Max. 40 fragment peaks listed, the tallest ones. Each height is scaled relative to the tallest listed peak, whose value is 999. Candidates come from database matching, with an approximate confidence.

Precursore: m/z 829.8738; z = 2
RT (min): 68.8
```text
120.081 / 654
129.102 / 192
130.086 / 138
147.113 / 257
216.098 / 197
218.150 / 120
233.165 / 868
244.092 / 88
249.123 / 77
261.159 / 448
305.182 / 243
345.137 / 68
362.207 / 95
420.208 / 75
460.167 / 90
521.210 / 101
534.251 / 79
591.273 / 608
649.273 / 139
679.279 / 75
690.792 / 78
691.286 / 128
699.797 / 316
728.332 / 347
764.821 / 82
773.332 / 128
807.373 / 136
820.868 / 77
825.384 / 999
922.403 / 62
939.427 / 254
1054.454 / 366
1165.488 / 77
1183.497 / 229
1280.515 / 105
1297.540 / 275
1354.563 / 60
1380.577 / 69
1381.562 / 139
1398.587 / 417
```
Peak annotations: 147.113: y1 | 218.150: y2 | 305.182: y3 | 420.208: y4 | 534.251: y5 | 591.273: y6 | 728.332: y7 | 825.384: y8 | 939.427: y9 | 1054.454: y10 | 1183.497: y11 | 1297.540: y12 | 649.273: y12++ | 1398.587: y13 | 699.797: y13++ | 773.332: y14++ | 261.159: b2 | 362.207: b3 | 1354.563: b12 | 129.102: y1-H2O | 130.086: y1-NH3 | 807.373: y8-H2O | 922.403: y9-NH3 | 1165.488: y11-H2O | 1280.515: y12-NH3 | 1380.577: y13-H2O | 1381.562: y13-NH3 | 690.792: y13-H2O++ | 691.286: y13-NH3++ | 764.821: y14-NH3++ | 233.165: a2 | 820.868: prec-H2O++ | 216.098: internal-TN | 244.092: internal-NE | 249.123: internal-FT | 460.167: internal-TNED | 521.210: internal-PHGND | 120.081: Imm-F
Top candidate: LFTNEDNPHGNDSAK
ID confidence: 0.99
Close rivals: n/a
Theoretical neutral mass: 1657.7332 Da
Intensity explained: 98%
Cleavages seen: 14 of 14
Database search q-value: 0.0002
Source protein: X-ray repair cross-complementing protein 6 (XRCC6, P12956)
Observed mass: 1657.733 Da
Termini: one end was not made by the enzyme
Order taken from the database: none

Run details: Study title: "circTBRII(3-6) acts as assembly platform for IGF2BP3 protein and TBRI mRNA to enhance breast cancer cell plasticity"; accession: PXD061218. Sample origin: Homo sapiens. Sample conditions: strain: MDA-MB-231; material: cell lysate; extract: RNA pull-down with biotinylated antisense probe, on-bead tryptic digest. Enzyme used for proteolysis: trypsin. For these measurements the instrument was Orbitrap Exploris 480 and fragmentation was done by HCD.